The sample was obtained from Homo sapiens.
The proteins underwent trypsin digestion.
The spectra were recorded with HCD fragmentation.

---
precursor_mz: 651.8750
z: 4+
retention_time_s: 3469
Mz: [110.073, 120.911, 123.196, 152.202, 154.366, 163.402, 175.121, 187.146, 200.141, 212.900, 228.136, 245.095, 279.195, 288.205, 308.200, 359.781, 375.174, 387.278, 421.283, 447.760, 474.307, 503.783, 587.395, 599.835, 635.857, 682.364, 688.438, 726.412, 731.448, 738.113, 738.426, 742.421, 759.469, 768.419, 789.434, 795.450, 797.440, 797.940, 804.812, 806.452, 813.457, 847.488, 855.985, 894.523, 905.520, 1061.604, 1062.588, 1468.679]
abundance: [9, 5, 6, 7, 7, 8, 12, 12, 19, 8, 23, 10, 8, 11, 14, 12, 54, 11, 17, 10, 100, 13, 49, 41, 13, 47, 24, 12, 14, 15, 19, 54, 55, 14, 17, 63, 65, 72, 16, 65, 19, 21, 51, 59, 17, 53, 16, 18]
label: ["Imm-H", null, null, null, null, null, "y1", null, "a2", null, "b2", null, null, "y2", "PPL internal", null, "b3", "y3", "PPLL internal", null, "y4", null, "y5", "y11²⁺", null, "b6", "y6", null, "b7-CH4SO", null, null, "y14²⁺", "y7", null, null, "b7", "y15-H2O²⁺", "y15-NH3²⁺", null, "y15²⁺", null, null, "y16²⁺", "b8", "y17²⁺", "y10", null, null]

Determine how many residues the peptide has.
Length: 24 residues.

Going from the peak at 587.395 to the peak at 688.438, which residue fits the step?
Observed 101.043, residue mass 101.048, matched to threonine (T).

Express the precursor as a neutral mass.
The expression (m/z − 1.00728) × 4 evaluates to 2603.471 Da.

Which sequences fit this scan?
NLM[Oxidation]PPLLVVQTLAHNSTATLSVIR
Match probability: 99%

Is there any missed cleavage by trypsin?
None present.